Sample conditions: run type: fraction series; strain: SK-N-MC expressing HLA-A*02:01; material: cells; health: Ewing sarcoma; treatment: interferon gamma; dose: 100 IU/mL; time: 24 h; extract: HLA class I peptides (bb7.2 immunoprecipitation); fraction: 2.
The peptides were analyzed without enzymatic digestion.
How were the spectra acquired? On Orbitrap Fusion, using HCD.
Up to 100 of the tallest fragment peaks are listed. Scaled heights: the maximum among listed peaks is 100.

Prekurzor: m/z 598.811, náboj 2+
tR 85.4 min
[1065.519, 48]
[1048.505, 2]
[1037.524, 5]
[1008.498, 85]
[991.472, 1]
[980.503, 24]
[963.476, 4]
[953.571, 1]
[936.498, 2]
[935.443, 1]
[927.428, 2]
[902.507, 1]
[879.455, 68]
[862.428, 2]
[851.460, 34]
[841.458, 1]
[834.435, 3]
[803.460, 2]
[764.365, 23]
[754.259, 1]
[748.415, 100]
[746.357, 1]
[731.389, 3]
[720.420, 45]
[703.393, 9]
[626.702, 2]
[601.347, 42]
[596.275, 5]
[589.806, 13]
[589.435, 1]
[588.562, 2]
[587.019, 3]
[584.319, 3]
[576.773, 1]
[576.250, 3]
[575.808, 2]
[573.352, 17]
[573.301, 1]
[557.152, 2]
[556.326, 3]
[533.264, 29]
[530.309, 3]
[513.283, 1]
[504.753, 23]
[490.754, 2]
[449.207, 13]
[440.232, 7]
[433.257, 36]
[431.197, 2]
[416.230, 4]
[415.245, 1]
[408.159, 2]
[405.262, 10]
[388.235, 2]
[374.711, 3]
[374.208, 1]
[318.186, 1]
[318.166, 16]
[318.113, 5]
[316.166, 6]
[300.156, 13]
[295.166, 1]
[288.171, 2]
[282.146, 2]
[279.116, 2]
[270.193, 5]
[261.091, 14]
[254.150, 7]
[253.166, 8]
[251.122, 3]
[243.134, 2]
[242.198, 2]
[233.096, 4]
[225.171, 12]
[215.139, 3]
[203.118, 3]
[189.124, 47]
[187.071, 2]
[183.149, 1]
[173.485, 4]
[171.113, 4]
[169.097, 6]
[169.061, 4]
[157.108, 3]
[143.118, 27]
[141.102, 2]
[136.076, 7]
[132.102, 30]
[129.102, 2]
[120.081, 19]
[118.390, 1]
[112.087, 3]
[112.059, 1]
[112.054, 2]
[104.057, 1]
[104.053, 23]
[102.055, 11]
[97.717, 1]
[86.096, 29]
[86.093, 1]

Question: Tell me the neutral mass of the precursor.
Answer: In daltons, 1195.607, from (m/z − 1.00728) × 2.

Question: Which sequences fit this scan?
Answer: RLYPAFMEGI
Probability: 0.99

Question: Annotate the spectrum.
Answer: 132.10 (y1) | 189.12 (y2) | 318.17 (y3) | 449.21 (y4) | 596.28 (y5) | 764.37 (y7) | 927.43 (y8) | 270.19 (b2) | 433.26 (b3) | 530.31 (b4) | 601.35 (b5) | 748.42 (b6) | 374.71 (b6++) | 879.46 (b7) | 440.23 (b7++) | 1008.50 (b8) | 504.75 (b8++) | 1065.52 (b9) | 533.26 (b9++) | 171.11 (y2-H2O) | 300.16 (y3-H2O) | 431.20 (y4-H2O) | 746.36 (y7-H2O) | 253.17 (b2-NH3) | 415.25 (b3-H2O) | 416.23 (b3-NH3) | 513.28 (b4-NH3) | 584.32 (b5-NH3) | 731.39 (b6-NH3) | 862.43 (b7-NH3) | 991.47 (b8-NH3) | 242.20 (a2) | 405.26 (a3) | 573.35 (a5) | 720.42 (a6) | 851.46 (a7) | 980.50 (a8) | 1037.52 (a9) | 589.81 (precursor-H2O++) | 141.10 (int(PA-CO)) | 169.06 (int(EG-H2O)) | 169.10 (int(PA)) | 187.07 (int(EG)) | 233.10 (int(ME-CO)) | 251.12 (int(FM-CO)) | 261.09 (int(ME)) | 279.12 (int(FM)) | 316.17 (int(PAF)) | 318.11 (int(MEG)) | 374.21 (int(LYP)) | 408.16 (int(FME)) | 576.25 (int(PAFME)) | 86.10 (imm. L/I) | 102.06 (imm. E) | 104.05 (imm. M) | 112.09 (imm. R-NH3) | 120.08 (imm. F) | 136.08 (imm. Y)

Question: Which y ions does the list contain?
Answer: y1, y2, y3, y4, y5, y7 and y8.

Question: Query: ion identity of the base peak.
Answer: The signal at m/z 748.415 is annotated b6: the first 6 residues (RLYPAF), charge 1+.

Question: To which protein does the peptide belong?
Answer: Active breakpoint cluster region-related protein (ABR, Q12979), residues 736 to 745.

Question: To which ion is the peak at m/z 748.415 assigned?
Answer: m/z 748.415 is identified as b6, representing the first 6 residues (RLYPAF), charge 1+.